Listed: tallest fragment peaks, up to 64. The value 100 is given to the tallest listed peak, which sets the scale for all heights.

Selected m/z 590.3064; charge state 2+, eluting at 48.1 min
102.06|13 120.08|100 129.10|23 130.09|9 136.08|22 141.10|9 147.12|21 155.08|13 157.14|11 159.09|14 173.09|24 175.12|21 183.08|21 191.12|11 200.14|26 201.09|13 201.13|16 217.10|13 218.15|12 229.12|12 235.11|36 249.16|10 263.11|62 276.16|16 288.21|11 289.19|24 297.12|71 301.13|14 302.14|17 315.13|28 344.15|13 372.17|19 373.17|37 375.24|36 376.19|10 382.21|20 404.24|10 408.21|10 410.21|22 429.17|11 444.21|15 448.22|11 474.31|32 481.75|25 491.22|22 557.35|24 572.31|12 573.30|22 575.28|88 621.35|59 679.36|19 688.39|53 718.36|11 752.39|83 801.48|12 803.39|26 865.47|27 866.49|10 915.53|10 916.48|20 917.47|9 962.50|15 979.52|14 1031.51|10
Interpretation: EANLMM[Oxidation]VSLR
Probability: 0.98
Theoretical neutral mass: 1178.5788 Da
Precursor error: +16.5 ppm
Backbone bonds with an ion: 8 of 9
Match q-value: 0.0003
Measured neutral mass: 1178.598 Da
Order taken from the database: E1-A2
Peak labels: 752.39 y6, 297.12 b3-H2O, 621.35 y5, 688.39 y6-CH4SO, 375.24 y3, 474.31 y4, 315.13 b3, 865.47 y7, 481.75 y8-NH3²⁺, 557.35 y5-CH4SO, 173.09 a2, 410.21 b4-H2O, 175.12 y1, 183.08 b2-H2O, 962.50 y8-NH3, 979.52 y8, 102.06 a1, 201.09 b2, 801.48 y7-CH4SO, 288.21 y2, 915.53 y8-CH4SO
Another precursor seems to contribute: FDIDIPSDEK (2+), giving 147.12 y1, 263.11 b2, 276.16 y2, 376.19 b3, 491.22 b4, 575.28 y5, 803.39 y7, 916.48 y8, 1031.51 y9

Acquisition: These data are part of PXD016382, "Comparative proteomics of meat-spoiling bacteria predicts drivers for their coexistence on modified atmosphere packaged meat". Experimental condition: material: bacterial cells; medium: meat simulation medium; time: exponential growth phase. Proteolytic enzyme: trypsin. Note that the data were acquired on Q Exactive HF-X with HCD fragmentation.